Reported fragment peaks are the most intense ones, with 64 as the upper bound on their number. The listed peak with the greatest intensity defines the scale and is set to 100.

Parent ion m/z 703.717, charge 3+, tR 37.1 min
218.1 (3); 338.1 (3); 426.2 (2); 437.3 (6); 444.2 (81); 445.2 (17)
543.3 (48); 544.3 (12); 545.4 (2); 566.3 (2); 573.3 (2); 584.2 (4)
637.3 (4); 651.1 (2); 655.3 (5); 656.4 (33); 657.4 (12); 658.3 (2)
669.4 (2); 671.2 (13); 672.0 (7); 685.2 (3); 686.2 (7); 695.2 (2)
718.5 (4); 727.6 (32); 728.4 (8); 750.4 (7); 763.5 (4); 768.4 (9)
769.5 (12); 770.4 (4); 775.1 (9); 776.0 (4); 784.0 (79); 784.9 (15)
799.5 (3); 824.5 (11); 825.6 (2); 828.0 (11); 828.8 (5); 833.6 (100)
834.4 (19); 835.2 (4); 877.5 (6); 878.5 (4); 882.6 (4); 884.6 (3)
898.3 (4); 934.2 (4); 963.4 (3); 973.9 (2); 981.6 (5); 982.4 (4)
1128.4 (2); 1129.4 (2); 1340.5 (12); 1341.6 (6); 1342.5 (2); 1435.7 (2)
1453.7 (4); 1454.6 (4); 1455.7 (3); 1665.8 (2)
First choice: EIIVEAINVDEDLIVPEAK
How sure: 99%
Molecular formula: C94H157N21O33 | Intensity explained: 83% | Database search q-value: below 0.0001 | Protein: Acyl carrier protein (B2M23_15185, A0A0U3FHD9) | Protein positions: 7-25 | Organism: Eubacterium limosum
Fragment assignments:
218.1,y2+
338.1,b3-H2O+
437.3,b4-H2O+
444.2,y4+
445.2,y4+ isotope
543.3,y5+
544.3,y5+ isotope
566.3,b5-H2O+
584.2,b5+
637.3,b6-H2O+
655.3,b6+
656.4,y6+
657.4,y6+ isotope
671.2,y12++ or b12++
718.5,b13-H2O++
727.6,b13++
750.4,b7-H2O+
763.5,y14++
768.4,b7+
769.5,y7+
770.4,y7+ isotope
775.1,b14-H2O++
784.0,b14++
824.5,b15-H2O++
828.0,y15++
833.6,b15++
877.5,y16++
882.6,b8+
884.6,y8+
934.2,y17++
963.4,b9-H2O+
981.6,b9+
982.4,b9+ isotope
1128.4,y10+
1340.5,b12+
1435.7,b13-H2O+
1453.7,b13+
1454.6,b13+ isotope
1665.8,b15+

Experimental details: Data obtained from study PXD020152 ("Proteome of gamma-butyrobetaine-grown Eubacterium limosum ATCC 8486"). Organism(s): Eubacterium limosum. The sample: strain: ATCC 8486; genome: CP019962.1; material: cells; treatment: gamma-butyrobetaine as growth substrate; dose: 50 mM; medium: defined anaerobic low salt medium. The peptides result from digestion with trypsin. Run on Orbitrap Fusion. MS2 resolution: low (0.5 m/z tolerance).